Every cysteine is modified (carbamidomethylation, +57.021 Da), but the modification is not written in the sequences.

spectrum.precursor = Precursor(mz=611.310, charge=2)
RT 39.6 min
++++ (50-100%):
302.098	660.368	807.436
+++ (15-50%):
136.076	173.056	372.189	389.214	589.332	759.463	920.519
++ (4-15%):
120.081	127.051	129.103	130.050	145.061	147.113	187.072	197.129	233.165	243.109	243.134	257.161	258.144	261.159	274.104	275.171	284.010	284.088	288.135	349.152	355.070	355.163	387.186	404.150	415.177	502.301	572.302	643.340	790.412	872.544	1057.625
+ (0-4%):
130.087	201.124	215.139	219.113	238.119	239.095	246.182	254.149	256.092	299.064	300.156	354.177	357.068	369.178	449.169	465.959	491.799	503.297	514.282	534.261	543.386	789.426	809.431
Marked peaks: 147.113 (y1), 275.171 (y2), 389.214 (y3), 502.301 (y4), 589.332 (y5), 660.368 (y6), 807.436 (y7), 920.519 (y8), 173.056 (b2), 302.098 (b3), 129.103 (y1-H2O), 130.087 (y1-NH3), 257.161 (y2-H2O), 258.144 (y2-NH3), 372.189 (y3-NH3), 572.302 (y5-NH3), 643.340 (y6-NH3), 789.426 (y7-H2O), 790.412 (y7-NH3), 284.088 (b3-H2O), 145.061 (a2), 274.104 (a3), 187.072 (internal GE), 201.124 (internal SI), 215.139 (internal EI-CO), 219.113 (internal FA), 233.165 (internal IF-CO), 243.109 (internal NQ), 243.134 (internal EI), 261.159 (internal IF), 300.156 (internal GEI), 120.081 (imm. F)
Suggested sequence: DGEIFASINQK [very strong, 99%]
Modifications: none | Formula: C53H84N14O19 | Monoisotopic mass: 1220.6037 Da | Intensity explained: 77% | Bonds covered: 9 of 10 | Source protein: COP9 signalosome complex subunit 3 (COPS3, Q9UNS2) | Species: Homo sapiens | Measured neutral mass: 1220.605 Da | Order taken from the database: D1-G2

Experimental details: Taxon: Homo sapiens. Spectra were acquired by HCD fragmentation.